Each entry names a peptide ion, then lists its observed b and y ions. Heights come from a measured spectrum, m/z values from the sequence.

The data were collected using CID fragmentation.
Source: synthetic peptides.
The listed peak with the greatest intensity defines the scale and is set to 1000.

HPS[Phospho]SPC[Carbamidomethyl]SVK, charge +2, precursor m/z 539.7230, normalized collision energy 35
[235.119,850] = b2+ / [246.181,20] = y2+ / [333.213,40] = y3+ / [339.168,10] = y6++ / [373.620,30] = b6++ / [402.117,30] = b3+
[422.667,160] = y7++ / [471.194,1000] = y8++ / [489.149,40] = b4+ / [493.244,30] = y4+ / [586.202,20] = b5+ / [590.297,140] = y5+
[677.329,190] = y6+ / [746.233,420] = b6+ / [833.265,20] = b7+ / [844.327,680] = y7+ / [932.333,30] = b8+ / [941.380,100] = y8+

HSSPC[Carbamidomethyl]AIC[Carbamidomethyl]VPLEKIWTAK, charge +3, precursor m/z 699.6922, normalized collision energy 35
[218.150,15] = y2+ / [225.098,61] = b2+ / [253.142,15] = y4++ / [285.110,30] = b5++ / [312.130,76] = b3+ / [319.198,30] = y3+
[320.629,45] = b6++ / [373.732,61] = y6++ / [377.171,121] = b7++ / [409.183,45] = b4+ / [438.253,76] = y7++ / [457.186,167] = b8++
[494.795,91] = y8++ / [505.277,106] = y4+ / [506.721,76] = b9++ / [543.321,1000] = y9++ / [555.247,61] = b10++ / [569.214,167] = b5+
[592.856,182] = y10++ / [611.789,121] = b11++ / [618.361,167] = y5+ / [640.251,258] = b6+ / [672.871,500] = y11++ / [676.310,288] = b12++
[729.413,61] = y12++ / [740.358,91] = b13++ / [746.456,136] = y6+ / [753.335,258] = b7+ / [764.931,91] = y13++ / [796.900,106] = b14++
[844.947,106] = y14++ / [875.499,182] = y7+ / [889.939,91] = b15++ / [893.473,591] = y15++ / [913.365,303] = b8+ / [936.989,742] = y16++
[940.463,121] = b16++ / [975.982,197] = b17++ / [980.505,515] = y17++ / [988.583,76] = y8+ / [1012.434,318] = b9+ / [1085.635,955] = y9+
[1109.487,30] = b10+ / [1184.704,106] = y10+ / [1222.571,30] = b11+ / [1344.734,76] = y11+ / [1351.613,15] = b12+

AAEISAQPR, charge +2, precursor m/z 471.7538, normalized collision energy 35
[143.081,60] = b2+ / [175.119,30] = y1+ / [272.172,1000] = y2+ / [279.653,20] = y5++ / [385.208,430] = b4+ / [400.230,570] = y3+
[436.235,50] = y8++ / [543.277,180] = b6+ / [558.299,930] = y5+ / [671.336,920] = b7+ / [800.426,110] = y7+

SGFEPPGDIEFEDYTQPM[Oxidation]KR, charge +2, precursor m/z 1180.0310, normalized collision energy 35
[547.302,60] = y4+ / [675.361,20] = y5+ / [776.408,20] = y6+ / [787.326,70] = b8+ / [872.896,20] = y14++ / [900.410,30] = b9+
[921.422,20] = y15++ / [939.472,140] = y7+ / [969.949,1000] = y16++ / [1029.452,40] = b10+ / [1034.470,20] = y17++ / [1054.499,50] = y8+
[1108.004,20] = y18++ / [1136.515,20] = y19++ / [1305.563,30] = b12+ / [1330.610,70] = y10+ / [1420.590,60] = b13+ / [1459.652,50] = y11+
[1572.736,160] = y12+ / [1583.654,20] = b14+ / [1684.701,10] = b15+ / [1687.763,10] = y13+ / [1744.785,10] = y14+ / [1812.760,40] = b16+
[1841.837,40] = y15+ / [1938.890,30] = y16+

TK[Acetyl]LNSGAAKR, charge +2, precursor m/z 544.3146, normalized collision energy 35
[175.119,70] = y1+ / [272.160,450] = b2+ / [303.214,50] = y2+ / [374.251,80] = y3+ / [385.245,270] = b3+ / [408.738,70] = y8++
[445.288,40] = y4+ / [493.791,200] = y9++ / [499.287,80] = b4+ / [502.310,160] = y5+ / [586.320,40] = b5+ / [589.342,200] = y6+
[643.341,20] = b6+ / [703.385,620] = y7+ / [714.378,20] = b7+ / [785.415,20] = b8+ / [816.469,1000] = y8+ / [913.510,30] = b9+

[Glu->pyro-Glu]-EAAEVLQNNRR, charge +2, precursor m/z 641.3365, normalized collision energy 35
[254.114,160] = b3+ / [331.220,10] = y2+ / [344.186,30] = y5++ / [383.156,580] = b4+ / [400.728,70] = y6++ / [445.263,20] = y3+
[450.262,1000] = y7++ / [482.225,370] = b5+ / [514.783,50] = y8++ / [550.302,90] = y9++ / [559.306,40] = y4+ / [595.309,70] = b6+
[687.365,30] = y5+ / [723.367,40] = b7+ / [800.449,30] = y6+ / [837.410,10] = b8+ / [1107.554,180] = b10+

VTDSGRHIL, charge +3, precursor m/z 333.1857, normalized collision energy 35
[132.102,10] = y1+ / [201.123,60] = b2+ / [245.186,10] = y2+ / [298.187,10] = y5++ / [316.150,10] = b3+ / [341.703,80] = y6++
[377.186,30] = b7++ / [399.217,370] = y7++ / [433.728,50] = b8++ / [449.741,1000] = y8++

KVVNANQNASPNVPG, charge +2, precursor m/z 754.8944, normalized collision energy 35
[483.256,60] = y5+ / [512.319,20] = b5+ / [570.288,20] = y6+ / [619.318,40] = b12++ / [626.362,10] = b6+ / [668.852,1000] = b13++
[717.378,20] = b14++ / [939.501,50] = b9+ / [1026.533,120] = b10+ / [1182.550,10] = y12+ / [1336.697,250] = b13+

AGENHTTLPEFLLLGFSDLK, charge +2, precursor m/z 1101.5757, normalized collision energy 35
[375.224,10] = y3+ / [462.256,50] = y4+ / [509.210,80] = b5+ / [599.280,30] = b11++ / [609.324,20] = y5+ / [610.258,110] = b6+
[655.822,50] = b12++ / [666.346,200] = y6+ / [711.306,100] = b7+ / [712.364,50] = b13++ / [746.427,40] = y13++ / [768.906,10] = b14++
[779.430,160] = y7+ / [796.950,40] = y14++ / [824.390,470] = b8+ / [870.951,60] = b16++ / [892.514,120] = y8+ / [914.467,20] = b17++
[916.004,110] = y16++ / [921.442,20] = b9+ / [971.981,60] = b18++ / [973.025,160] = y17++ / [1005.598,50] = y9+ / [1028.523,90] = b19++
[1037.546,70] = y18++ / [1050.485,30] = b10+ / [1066.057,10] = y19++ / [1152.666,80] = y10+ / [1197.553,50] = b11+ / [1281.709,20] = y11+
[1310.638,100] = b12+ / [1378.762,1000] = y12+ / [1423.722,110] = b13+ / [1491.846,240] = y13+ / [1536.806,150] = b14+ / [1592.893,170] = y14+
[1593.827,240] = b15+ / [1693.941,140] = y15+ / [1740.896,30] = b16+ / [1942.954,60] = b18+

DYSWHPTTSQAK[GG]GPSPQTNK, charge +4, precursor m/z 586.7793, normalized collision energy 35
[279.098,50] = b2+ / [366.130,10] = b3+ / [386.203,10] = y7++ / [535.783,20] = y9++ / [552.209,20] = b4+ / [552.616,20] = y15+++
[571.302,40] = y10++ / [598.303,30] = y16+++ / [635.331,10] = y11++ / [660.329,30] = y17+++ / [674.347,10] = y6+ / [678.847,10] = y12++
[689.268,1000] = b5+ / [743.694,20] = y19+++ / [771.400,20] = y7+ / [828.421,40] = y8+

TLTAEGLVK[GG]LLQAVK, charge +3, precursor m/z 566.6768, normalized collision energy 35
[215.139,100] = b2+ / [246.181,10] = y2+ / [316.187,10] = b3+ / [317.218,30] = y3+ / [445.277,60] = y4+ / [457.295,110] = y7++
[506.829,50] = y8++ / [558.361,70] = y5+ / [591.882,30] = y10++ / [656.403,40] = y11++ / [671.445,70] = y6+ / [691.922,110] = y12++
[726.925,20] = b13++ / [742.446,1000] = y13++ / [776.459,30] = b14++ / [785.440,10] = b8+ / [798.988,20] = y14++ / [913.583,10] = y7+

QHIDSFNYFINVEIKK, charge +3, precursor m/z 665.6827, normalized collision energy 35
[275.208,20] = y2+ / [365.727,20] = y6++ / [388.292,50] = y3+ / [422.269,60] = y7++ / [494.236,70] = b4+ / [495.803,110] = y8++
[517.334,70] = y4+ / [577.334,60] = y9++ / [581.268,10] = b5+ / [616.403,70] = y5+ / [633.301,70] = b10++ / [634.356,110] = y10++
[707.890,120] = y11++ / [730.446,250] = y6+ / [751.406,360] = y12++ / [804.378,20] = b13++ / [808.920,870] = y13++ / [843.530,250] = y7+
[865.462,1000] = y14++ / [924.968,30] = b15++ / [933.991,20] = y15++ / [990.598,170] = y8+ / [1153.662,20] = y9+

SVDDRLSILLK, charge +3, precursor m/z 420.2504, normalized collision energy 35
[187.108,100] = b2+ / [479.308,60] = y8++ / [536.822,1000] = y9++ / [586.356,20] = y10++